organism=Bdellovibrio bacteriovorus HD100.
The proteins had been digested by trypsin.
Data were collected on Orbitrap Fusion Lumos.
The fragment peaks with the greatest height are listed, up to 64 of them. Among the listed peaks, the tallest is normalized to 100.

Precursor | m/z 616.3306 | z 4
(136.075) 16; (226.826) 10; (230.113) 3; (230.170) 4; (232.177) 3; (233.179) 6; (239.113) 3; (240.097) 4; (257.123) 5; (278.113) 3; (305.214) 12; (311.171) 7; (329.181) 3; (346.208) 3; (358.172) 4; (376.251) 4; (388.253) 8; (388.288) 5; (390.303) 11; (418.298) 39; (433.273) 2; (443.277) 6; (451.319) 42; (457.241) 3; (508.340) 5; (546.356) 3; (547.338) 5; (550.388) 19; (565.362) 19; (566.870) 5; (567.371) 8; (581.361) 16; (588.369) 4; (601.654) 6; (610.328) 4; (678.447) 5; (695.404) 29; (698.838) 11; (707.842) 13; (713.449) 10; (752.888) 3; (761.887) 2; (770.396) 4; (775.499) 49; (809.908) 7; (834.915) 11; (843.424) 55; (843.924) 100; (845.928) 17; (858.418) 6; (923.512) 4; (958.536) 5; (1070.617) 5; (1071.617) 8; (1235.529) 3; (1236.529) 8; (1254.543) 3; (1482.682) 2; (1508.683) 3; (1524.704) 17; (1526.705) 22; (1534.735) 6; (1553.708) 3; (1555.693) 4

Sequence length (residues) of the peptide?
The peptide has 15 residues.

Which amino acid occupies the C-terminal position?
Lysine [K].

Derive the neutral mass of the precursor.
The neutral mass is 2461.293 Da, from (m/z − 1.00728) × 4.

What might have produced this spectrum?
(+304.21)-IYNLDNTQTHNMYVK(+304.21)
How sure: 99%
Next best: none in contention

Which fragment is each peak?
immonium Y at 136.08, intact tag at 305.21, a1 at 390.30, b1 at 418.30, y1 at 451.32, y2 at 550.39, b2 at 581.36, b3 at 695.40, y3 at 713.45, b10(2+) at 752.89, y10-NH3(2+) at 761.89, y10(2+) at 770.40, b11(2+) at 809.91, b5 at 923.51, y5 at 958.54

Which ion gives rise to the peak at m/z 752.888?
m/z 752.888 is assigned as b10(2+), that is, the first 10 residues (IYNLDNTQTH), charge 2+.

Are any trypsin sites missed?
None.